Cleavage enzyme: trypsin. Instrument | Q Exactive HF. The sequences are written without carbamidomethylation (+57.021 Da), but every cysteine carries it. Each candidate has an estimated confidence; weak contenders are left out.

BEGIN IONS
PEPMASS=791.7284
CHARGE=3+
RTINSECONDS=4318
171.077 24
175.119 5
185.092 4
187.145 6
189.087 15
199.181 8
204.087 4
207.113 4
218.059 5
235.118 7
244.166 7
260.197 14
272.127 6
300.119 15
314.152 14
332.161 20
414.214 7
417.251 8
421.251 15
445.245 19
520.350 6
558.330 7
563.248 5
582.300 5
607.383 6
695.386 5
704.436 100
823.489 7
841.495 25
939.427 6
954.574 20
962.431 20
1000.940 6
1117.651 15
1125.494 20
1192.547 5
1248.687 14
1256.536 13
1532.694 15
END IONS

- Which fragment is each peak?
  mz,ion
260.197,y2 +LK
187.145,y3++ +L
520.350,y4 +F
607.383,y5 +S
704.436,y6 +P
841.495,y7 +H
421.251,y7++
954.574,y8 +L
1117.651,y9 +Y
1248.687,y10 +M
189.087,b2 +ST
962.431,b9
1125.494,b10 +Y
563.248,b10++
1256.536,b11 +M
1532.694,b13 +YL
1000.940,b17++
823.489,y7-H2O
171.077,b2-H2O
300.119,b3-H2O
185.092,int PS
218.059,int CG
235.118,int HP
314.152,int PSF-H2O
332.161,int PSF
414.214,int YLH
445.245,int PSFL
558.330,int PSFLL

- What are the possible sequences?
  STECGKEGLYMYLHPSFLLK
Assignment confidence: near certain

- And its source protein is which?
  VWFA domain-containing protein (DPMN_143807, A0A9D4JKC9), residues 111 to 130.